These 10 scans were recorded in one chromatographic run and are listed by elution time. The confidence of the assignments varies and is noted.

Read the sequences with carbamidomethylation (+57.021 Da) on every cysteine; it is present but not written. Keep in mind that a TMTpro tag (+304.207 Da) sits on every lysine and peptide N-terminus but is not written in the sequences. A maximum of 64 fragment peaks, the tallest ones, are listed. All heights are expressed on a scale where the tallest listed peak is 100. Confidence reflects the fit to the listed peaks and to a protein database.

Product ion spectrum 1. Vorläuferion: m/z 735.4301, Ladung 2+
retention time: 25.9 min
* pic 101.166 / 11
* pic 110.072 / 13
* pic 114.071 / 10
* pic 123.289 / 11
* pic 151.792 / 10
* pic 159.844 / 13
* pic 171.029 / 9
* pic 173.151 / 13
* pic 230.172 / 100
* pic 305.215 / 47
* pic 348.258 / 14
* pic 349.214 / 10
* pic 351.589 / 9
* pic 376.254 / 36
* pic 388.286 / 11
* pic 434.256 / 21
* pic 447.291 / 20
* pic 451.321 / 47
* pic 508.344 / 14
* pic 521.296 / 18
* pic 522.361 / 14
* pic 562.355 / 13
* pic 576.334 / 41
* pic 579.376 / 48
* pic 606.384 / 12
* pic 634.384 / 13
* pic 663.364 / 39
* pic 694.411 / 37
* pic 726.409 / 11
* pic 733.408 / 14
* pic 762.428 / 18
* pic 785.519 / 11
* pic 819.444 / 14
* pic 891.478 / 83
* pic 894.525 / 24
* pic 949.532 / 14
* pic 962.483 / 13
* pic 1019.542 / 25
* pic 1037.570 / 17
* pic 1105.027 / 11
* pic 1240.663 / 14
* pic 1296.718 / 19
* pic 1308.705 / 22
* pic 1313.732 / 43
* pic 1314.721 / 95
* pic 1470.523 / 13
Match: AAESIDQK
Match confidence: fairly confident
Species: Mus musculus
Matched peaks:
tag ion 305.215
a1 348.258
b1 376.254
b2 447.291
y1 451.321
y2-17 562.355
b3 576.334
y2 579.376
b4 663.364
y3 694.411
b6 891.478
y5 894.525
b7 1019.542

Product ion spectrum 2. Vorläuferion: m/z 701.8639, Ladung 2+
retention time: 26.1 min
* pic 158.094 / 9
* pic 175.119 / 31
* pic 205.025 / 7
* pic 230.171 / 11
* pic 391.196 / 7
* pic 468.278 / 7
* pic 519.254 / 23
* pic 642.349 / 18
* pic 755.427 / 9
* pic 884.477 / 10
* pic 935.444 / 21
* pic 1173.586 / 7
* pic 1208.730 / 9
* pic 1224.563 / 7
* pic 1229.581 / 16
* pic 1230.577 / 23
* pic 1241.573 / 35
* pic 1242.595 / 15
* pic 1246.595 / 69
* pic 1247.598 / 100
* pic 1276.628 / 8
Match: YSSLEQSER
Match confidence: fairly confident
Species: Mus musculus
Matched peaks:
y1-17 158.094
y1 175.119
y3 391.196
b1 468.278
y4 519.254
b3 642.349
b4 755.427
b5 884.477
y8 935.444

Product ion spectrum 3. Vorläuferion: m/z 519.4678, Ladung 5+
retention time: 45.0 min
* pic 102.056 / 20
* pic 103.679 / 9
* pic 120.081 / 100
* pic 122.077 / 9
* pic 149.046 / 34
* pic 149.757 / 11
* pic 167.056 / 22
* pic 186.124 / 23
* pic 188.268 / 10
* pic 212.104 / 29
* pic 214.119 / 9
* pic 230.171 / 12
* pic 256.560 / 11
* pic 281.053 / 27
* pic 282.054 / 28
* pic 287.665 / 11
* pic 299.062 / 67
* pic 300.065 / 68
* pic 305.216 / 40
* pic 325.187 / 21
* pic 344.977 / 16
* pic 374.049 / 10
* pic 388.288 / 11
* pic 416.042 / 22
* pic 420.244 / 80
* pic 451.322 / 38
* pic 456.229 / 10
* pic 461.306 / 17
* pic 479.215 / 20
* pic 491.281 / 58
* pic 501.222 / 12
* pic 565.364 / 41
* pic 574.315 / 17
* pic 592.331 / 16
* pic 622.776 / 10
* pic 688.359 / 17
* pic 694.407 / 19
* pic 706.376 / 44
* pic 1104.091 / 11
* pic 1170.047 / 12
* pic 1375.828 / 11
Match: not identified

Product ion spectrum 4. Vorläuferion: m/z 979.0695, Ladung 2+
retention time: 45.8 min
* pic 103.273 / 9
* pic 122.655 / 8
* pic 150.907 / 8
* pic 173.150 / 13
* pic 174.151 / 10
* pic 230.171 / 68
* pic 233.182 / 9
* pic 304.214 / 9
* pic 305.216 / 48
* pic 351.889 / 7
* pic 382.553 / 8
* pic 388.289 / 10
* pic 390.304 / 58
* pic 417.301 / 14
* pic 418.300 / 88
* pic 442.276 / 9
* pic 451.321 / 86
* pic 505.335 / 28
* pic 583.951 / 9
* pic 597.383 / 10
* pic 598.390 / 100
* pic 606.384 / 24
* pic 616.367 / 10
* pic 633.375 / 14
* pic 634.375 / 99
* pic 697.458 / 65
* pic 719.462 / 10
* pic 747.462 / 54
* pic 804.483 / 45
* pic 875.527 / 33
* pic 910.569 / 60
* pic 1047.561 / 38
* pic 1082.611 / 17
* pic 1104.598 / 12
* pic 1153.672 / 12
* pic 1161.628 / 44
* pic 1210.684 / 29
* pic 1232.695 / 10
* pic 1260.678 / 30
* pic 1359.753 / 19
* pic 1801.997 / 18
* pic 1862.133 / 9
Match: HSRTMMLVVFK
Match confidence: tentative
Matched peaks:
tag ion 305.216
b1 442.276
y1 451.321
y2 598.390
y3 697.458
b7 1161.628
a8 1232.695
b8 1260.678
b9 1359.753

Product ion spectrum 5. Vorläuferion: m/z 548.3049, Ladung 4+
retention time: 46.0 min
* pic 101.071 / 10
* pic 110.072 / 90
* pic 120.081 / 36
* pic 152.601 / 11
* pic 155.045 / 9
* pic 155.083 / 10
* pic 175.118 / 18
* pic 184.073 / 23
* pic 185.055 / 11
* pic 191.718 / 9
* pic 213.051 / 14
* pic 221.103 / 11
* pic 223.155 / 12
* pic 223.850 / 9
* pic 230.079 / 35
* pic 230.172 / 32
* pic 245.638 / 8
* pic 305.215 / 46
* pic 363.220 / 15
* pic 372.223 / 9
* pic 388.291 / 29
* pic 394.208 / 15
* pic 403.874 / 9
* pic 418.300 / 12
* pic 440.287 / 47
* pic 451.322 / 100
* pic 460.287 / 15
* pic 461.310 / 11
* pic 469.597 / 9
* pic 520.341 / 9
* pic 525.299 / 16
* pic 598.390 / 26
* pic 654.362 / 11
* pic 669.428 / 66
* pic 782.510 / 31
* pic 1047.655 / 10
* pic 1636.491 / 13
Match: none found

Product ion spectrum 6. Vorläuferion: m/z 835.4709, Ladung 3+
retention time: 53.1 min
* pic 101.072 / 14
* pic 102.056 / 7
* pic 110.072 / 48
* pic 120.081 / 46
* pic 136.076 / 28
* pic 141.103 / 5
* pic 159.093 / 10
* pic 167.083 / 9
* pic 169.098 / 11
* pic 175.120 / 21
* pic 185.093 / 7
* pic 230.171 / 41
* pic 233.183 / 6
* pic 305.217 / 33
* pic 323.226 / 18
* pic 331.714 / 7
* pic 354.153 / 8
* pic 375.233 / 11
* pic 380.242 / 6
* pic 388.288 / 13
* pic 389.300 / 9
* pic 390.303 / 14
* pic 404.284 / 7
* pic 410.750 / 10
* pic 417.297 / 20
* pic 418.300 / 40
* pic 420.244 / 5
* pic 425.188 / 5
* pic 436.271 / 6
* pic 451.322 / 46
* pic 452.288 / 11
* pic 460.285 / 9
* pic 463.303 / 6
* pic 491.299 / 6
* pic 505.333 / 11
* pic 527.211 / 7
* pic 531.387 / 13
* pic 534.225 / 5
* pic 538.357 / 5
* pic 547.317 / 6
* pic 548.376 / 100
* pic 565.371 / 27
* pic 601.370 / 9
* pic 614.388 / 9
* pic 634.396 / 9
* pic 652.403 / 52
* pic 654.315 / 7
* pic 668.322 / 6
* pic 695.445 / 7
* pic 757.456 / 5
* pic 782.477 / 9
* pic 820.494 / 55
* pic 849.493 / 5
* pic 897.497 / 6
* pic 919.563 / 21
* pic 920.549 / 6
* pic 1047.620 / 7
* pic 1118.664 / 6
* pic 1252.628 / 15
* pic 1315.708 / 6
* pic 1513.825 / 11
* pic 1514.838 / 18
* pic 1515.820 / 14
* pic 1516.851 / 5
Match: unknown
Several fragments fit a peptide of similar m/z: ISFPAVQAAPSFSNSFPK (3+), giving y1 451.322, b2 505.333, y2 548.376, b3 652.403, y3 695.445, y4 782.477, b5 820.494, b6 919.563, b7 1047.620

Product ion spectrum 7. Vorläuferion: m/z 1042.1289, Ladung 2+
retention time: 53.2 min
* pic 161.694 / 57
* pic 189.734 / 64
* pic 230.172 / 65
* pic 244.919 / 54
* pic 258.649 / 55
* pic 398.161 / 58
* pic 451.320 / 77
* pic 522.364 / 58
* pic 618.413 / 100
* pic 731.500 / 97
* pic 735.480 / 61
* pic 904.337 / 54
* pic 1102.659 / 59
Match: none found

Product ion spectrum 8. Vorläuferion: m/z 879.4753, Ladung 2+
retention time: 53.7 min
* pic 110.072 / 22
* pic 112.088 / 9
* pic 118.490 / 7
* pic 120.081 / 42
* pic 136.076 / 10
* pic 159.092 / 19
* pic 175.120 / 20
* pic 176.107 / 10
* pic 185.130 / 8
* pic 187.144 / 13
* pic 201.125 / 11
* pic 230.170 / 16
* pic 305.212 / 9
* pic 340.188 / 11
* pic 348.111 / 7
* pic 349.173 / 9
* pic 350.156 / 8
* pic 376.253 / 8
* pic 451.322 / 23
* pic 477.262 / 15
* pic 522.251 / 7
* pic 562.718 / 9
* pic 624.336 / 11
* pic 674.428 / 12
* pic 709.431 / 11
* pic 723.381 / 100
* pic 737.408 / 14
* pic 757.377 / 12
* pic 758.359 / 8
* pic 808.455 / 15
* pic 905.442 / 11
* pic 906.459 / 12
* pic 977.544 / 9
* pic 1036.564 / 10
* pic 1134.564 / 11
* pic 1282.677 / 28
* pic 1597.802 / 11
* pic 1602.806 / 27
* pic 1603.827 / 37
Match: unassigned

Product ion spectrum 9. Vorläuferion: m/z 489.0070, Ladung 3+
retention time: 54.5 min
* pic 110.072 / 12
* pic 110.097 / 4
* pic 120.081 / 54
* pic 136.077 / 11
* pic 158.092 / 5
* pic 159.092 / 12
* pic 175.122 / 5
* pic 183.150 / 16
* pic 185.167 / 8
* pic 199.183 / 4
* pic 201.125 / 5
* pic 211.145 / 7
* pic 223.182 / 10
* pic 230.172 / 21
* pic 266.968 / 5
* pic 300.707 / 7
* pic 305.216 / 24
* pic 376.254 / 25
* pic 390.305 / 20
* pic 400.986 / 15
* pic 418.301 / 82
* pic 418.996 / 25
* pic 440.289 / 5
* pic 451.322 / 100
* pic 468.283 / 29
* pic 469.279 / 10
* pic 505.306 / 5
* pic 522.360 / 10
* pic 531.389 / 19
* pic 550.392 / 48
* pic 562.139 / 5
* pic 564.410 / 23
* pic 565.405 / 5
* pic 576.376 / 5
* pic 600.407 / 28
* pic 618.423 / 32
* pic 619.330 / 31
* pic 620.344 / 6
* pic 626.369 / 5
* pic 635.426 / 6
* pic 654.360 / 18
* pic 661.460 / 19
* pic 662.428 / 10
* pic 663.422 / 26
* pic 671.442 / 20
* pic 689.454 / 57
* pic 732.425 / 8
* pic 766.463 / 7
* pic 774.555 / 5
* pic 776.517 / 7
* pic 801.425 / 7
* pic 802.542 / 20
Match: ILSALIVK
Match confidence: fairly confident
Species: Mus musculus
Matched peaks:
int. LS 201.125
tag ion 305.216
a1 390.305
b1 418.301
y1 451.322
b2 531.389
y2 550.392
b3-18 600.407
b3 618.423
a4 661.460
b4-18 671.442
b4 689.454
b5 802.542

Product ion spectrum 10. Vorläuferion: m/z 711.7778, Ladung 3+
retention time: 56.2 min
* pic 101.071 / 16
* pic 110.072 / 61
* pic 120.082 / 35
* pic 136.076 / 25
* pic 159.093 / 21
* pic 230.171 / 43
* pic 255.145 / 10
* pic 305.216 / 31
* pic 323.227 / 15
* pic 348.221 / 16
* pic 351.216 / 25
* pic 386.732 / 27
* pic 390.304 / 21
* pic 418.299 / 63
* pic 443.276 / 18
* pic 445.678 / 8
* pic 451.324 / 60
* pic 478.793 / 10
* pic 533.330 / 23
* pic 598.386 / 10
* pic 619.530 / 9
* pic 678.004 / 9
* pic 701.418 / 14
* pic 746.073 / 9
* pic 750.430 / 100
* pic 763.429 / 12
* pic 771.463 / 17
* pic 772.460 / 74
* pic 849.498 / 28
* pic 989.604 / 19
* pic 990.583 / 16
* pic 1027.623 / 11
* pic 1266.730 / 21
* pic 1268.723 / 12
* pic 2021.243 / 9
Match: KAFRHLAYSK
Match confidence: tentative
Runners-up: SLEELLNKFK, doubtful
The fragments do not clearly separate these candidates.
Matched peaks, taking the likeliest candidate:
immonium H 110.072
immonium F 120.082
immonium Y 136.076
tag ion 305.216
y3^2 351.216
y4^2 386.732
y5^2 443.276
y1 451.324
y3 701.418
y4 772.460

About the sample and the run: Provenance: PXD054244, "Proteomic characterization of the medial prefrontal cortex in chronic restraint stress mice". Taxon: Mus musculus. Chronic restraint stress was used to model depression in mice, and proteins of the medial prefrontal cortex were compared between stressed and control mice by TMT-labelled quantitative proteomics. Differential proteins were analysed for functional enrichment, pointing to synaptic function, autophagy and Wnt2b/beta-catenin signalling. Experimental condition: material: medial prefrontal cortex. The digestion used trypsin. The mass spectrometer was Orbitrap Fusion Lumos.